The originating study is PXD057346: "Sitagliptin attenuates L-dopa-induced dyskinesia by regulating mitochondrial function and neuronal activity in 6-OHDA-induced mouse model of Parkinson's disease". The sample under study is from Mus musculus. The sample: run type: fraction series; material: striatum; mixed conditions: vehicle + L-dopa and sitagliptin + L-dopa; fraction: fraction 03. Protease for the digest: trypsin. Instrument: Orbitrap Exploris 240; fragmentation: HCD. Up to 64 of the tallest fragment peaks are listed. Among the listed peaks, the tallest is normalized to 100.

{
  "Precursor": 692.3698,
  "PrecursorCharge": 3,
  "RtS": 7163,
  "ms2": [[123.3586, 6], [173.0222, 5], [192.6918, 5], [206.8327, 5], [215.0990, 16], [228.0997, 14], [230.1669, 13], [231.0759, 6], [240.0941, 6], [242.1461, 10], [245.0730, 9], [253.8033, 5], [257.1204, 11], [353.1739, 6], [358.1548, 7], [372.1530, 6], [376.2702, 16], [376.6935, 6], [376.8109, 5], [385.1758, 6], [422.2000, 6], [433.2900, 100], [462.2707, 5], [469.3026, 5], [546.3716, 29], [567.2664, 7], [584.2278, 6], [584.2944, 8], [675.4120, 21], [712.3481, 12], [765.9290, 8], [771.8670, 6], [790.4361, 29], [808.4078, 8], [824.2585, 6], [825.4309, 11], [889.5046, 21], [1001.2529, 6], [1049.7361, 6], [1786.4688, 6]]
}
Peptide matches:
#1 VDLQQQIM(ox)TIVDELGK(tmt), probability 99%
Modifications: oxidation on M8 and a TMT 6/10/11-plex tag on K16
Formula: C87[13C]4H156N21[15N]O30S
Precursor mass error: -14.8 ppm
Backbone bonds with an ion: 10 of 15
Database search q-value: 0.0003
Observed mass: 2074.088 Da
Order taken from the database: V1-D2, L3-Q5, M8-I10
Explained peaks: 215.10 [b2] | 230.17 [intact tag] | 242.15 [int(LQ)] | 245.07 [int(DE)] | 257.12 [int(QQ)] | 358.15 [int(DEL)] | 376.27 [y1] | 385.18 [int(QQQ)] | 433.29 [y2] | 546.37 [y3] | 567.27 [b5-NH3] | 584.29 [b5] | 675.41 [y4] | 712.35 [b6] | 790.44 [y5] | 808.41 [b7-NH3] | 825.43 [b7] | 889.50 [y6]